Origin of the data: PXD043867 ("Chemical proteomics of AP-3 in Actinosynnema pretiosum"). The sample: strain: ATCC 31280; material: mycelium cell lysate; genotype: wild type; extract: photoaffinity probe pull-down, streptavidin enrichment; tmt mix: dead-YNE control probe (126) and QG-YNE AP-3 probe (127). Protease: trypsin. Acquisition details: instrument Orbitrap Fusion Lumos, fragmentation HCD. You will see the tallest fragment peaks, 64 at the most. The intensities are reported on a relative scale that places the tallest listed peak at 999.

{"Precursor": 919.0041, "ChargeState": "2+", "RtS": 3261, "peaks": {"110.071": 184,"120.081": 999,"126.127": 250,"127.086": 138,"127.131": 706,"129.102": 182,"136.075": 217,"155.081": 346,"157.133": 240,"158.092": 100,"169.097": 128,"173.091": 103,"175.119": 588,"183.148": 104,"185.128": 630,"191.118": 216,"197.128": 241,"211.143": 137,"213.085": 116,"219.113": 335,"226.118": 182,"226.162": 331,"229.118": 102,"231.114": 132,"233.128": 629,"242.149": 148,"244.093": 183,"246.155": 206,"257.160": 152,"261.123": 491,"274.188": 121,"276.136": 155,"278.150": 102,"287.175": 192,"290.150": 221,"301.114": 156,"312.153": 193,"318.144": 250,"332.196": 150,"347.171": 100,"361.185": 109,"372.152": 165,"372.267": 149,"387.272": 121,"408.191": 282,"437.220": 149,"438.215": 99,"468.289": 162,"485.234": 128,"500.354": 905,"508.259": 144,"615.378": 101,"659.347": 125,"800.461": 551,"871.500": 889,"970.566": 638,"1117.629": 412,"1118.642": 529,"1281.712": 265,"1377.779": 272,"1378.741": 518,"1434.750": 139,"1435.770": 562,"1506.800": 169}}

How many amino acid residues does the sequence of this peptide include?
The peptide is 17 residues long.

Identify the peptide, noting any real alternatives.
1. IAFAGPYFVAGQDLLVR - 99%

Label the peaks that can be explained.
120.081 Imm-F, 127.086 internal GP-CO, 136.075 Imm-Y, 155.081 internal GP, 157.133 a2, 158.092 y1-NH3, 175.119 y1, 185.128 b2, 191.118 internal AF-CO, 219.113 internal AF, 226.118 internal AGP, 229.118 internal DL, 233.128 internal PY-CO, 244.093 internal QD, 257.160 y2-NH3, 261.123 internal PY, 274.188 y2, 276.136 internal FAG, 290.150 internal AFA, 301.114 internal GQD, 318.144 internal GPY, 332.196 b3, 347.171 internal AFAG, 372.152 internal AGQD, 387.272 y3, 408.191 internal PYF, 500.354 y4, 615.378 y5, 800.461 y7, 871.500 y8, 970.566 y9, 1117.629 y10, 1434.750 y13

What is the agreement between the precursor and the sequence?
Theoretical m/z 919.0040; mass error +0.1 ppm.

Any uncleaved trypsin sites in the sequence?
No site was missed.

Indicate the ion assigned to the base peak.
The signal at m/z 120.081 corresponds to Imm-F, namely the immonium ion of phenylalanine.